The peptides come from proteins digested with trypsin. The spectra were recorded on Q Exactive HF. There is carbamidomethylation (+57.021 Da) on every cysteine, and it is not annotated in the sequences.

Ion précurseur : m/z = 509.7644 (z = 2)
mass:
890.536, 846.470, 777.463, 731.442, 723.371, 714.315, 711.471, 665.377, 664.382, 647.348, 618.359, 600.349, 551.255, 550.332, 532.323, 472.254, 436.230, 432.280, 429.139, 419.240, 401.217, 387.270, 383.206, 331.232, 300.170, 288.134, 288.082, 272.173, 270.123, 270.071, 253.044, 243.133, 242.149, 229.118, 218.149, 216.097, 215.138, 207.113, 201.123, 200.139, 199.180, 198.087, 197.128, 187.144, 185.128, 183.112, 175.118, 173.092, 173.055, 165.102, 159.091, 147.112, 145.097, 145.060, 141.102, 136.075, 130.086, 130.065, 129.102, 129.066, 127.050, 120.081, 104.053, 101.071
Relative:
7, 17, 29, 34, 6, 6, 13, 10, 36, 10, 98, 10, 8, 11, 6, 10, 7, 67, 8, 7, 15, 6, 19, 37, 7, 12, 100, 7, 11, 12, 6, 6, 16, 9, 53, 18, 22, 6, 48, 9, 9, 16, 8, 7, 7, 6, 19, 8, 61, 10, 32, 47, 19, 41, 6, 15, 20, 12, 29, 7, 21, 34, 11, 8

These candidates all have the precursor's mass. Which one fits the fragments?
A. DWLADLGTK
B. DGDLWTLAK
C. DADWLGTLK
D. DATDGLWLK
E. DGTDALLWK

The answer is B. Totals of matched b and y ions: 1 for A, 9 for B, 1 for C, 1 for D and 3 for E.

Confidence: 0.99
Peak labels: y1-H2O at 129.102; y1-NH3 at 130.086; a2 at 145.060; y1 at 147.112; imm W at 159.091; b2 at 173.055; internal LA at 185.128; internal TL-CO at 187.144; internal TL-H2O at 197.128; y2-H2O at 200.139; y2-NH3 at 201.123; internal TL at 215.138; y2 at 218.149; internal DL at 229.118; b3-H2O at 270.071; internal WT-H2O at 270.123; internal LW-CO at 272.173; b3 at 288.082; internal WT at 288.134; internal LW at 300.170; y3 at 331.232; internal LWT-H2O at 383.206; internal LWT at 401.217; y4 at 432.280; internal WTLA at 472.254; y5-H2O at 600.349; y5 at 618.359; y6 at 731.442; y7 at 846.470